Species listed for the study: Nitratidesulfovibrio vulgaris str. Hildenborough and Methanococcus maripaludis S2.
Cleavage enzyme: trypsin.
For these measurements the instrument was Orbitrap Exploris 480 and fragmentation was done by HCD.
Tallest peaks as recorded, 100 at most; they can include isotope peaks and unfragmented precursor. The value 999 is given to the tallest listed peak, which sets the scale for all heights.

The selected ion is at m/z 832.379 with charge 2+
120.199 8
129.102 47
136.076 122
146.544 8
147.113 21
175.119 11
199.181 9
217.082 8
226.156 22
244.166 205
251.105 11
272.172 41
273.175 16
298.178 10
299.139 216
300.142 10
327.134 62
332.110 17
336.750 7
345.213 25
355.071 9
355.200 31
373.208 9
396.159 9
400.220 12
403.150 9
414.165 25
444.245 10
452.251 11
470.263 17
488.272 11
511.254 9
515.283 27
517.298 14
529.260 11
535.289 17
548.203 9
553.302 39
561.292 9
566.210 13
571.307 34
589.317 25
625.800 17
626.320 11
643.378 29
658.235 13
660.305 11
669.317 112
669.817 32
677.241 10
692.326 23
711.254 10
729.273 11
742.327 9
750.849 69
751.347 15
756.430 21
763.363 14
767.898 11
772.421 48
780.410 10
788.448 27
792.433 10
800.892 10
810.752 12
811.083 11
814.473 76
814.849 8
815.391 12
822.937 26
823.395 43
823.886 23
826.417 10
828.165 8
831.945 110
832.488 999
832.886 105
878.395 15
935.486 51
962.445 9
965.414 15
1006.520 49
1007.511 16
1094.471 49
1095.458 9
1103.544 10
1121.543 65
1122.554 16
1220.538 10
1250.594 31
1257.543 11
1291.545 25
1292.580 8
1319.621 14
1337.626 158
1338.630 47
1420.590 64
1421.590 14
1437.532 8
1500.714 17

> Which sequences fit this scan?
YYSEDAYEKAAEPK
Match confidence: high
Other candidates: none close

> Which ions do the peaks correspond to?
299.14,a2
244.17,y2
1337.63,y12
136.08,Imm-Y
669.32,y12++
750.85,y13++
1121.54,y10
1420.59,b12
327.13,b2
935.49,y8
1006.52,y9
772.42,y7
1338.63,y12 isotope
129.10,y1-H2O
669.82,y12++ isotope
1250.59,y11
355.20,y3-H2O
643.38,y6
515.28,y5
1291.55,b11
414.17,b3
226.16,y2-H2O
147.11,y1
625.80,y11++
332.11,SED internal
1122.55,y10 isotope
751.35,y13++ isotope
1421.59,b12 isotope
1319.62,y12-H2O
658.24,b5
400.22,EKAA internal
660.31,y12-H2O++
251.11,YS internal
729.27,b6
711.25,b6-H2O
300.14,a2 isotope
444.25,y4
1103.54,y10-H2O
396.16,b3-H2O
373.21,y3
742.33,y13-NH3++
217.08,SE internal